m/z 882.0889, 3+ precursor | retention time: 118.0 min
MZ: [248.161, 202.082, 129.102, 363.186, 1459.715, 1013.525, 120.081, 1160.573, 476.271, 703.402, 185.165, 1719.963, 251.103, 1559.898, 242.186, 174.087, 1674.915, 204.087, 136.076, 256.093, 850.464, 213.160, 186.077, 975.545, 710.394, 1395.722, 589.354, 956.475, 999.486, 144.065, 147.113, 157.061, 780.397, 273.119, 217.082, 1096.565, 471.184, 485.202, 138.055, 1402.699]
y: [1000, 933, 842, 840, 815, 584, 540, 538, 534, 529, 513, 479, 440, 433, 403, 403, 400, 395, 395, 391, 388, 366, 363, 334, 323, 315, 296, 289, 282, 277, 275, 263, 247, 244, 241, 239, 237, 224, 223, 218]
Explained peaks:
147.113	y1 +K
248.161	y2 +T
363.186	y3 +D
476.271	y4 +I
589.354	y5 +L
703.402	y6 +N
850.464	y7 +F
1013.525	y8 +Y
1160.573	y9 +M(ox)
1402.699	y10 +K(glut)
1459.715	y11 +G
202.082	b2 +NS
273.119	b3 +A
129.102	y1-H2O
1096.565	y9-CH4SO
1395.722	y11-CH4SO
256.093	b3-NH3
471.184	b5-H2O
174.087	a2
217.082	int. DT
251.103	int. SY
485.202	int. SSYF
120.081	immonium F
136.076	immonium Y
Call: NSADTISSYFVGK(glut)M(ox)YFNLIDTK
Certainty: probable, 90%
Mods: glutarylation on K13 and oxidation on M14 | Chemical formula: C119H178N26O40S | Precursor mass error: +1.3 ppm | Share of listed intensity explained: 67% | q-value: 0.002 | Stretches of unproven order: N1-S2, D4-V11

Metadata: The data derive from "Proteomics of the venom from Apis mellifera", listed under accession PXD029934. The sample originates from Apis mellifera. Experimental condition: material: crude venom. Proteins were cut into peptides with trypsin. Recorded on Q Exactive HF-X.